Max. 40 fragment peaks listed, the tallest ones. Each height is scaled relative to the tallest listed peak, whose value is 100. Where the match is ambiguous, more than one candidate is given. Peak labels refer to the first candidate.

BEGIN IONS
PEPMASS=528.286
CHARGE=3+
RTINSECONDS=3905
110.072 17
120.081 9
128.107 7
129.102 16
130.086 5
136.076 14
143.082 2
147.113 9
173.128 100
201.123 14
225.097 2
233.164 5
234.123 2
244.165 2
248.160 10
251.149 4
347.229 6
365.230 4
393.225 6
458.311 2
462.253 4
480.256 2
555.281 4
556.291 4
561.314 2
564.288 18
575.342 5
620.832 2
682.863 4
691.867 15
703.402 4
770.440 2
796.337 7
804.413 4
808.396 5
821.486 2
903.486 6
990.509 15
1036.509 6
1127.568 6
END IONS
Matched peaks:
* 147.113 = y1
* 248.160 = y2
* 347.229 = y3
* 462.253 = y4
* 575.342 = y5
* 804.413 = y7
* 903.486 = y8
* 990.509 = y9
* 1127.568 = y10
* 564.288 = y10^2
* 620.832 = y11^2
* 691.867 = y13^2
* 201.123 = b2
* 129.102 = y1-H2O
* 130.086 = y1-NH3
* 555.281 = y10-H2O^2
* 682.863 = y13-H2O^2
* 173.128 = a2
* 244.165 = a3
* 143.082 = internal AA
* 225.097 = internal HS
* 251.149 = internal LH
* 393.225 = internal AALH
* 110.072 = imm H
Assignment: SIAALHSVNDLDVTK
Assignment confidence: almost certain
Modified residues: none
Molecular formula: C68H115N19O24
Monoisotopic mass: 1581.8362 Da
Bond coverage: 11 of 14
Source protein: Flagellin (hag, P02968)
Order not fixed by the main ion series: S1-I2, N9-D10

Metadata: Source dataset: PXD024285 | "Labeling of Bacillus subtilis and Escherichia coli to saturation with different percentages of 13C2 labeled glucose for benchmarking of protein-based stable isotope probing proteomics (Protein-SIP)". Organisms in this study: Escherichia coli and Bacillus subtilis subsp. subtilis 6051-HGW. Recorded for this sample: strain: ATCC 6051; material: cells; medium: Bacillus minimal medium with glucose; treatment: glucose-2-13C labeling; dose: 0% 13C2 glucose (natural abundance). The protein sample was treated with trypsin for digestion. The peptide ions were fragmented by HCD; the mass spectrometer was Q Exactive Plus.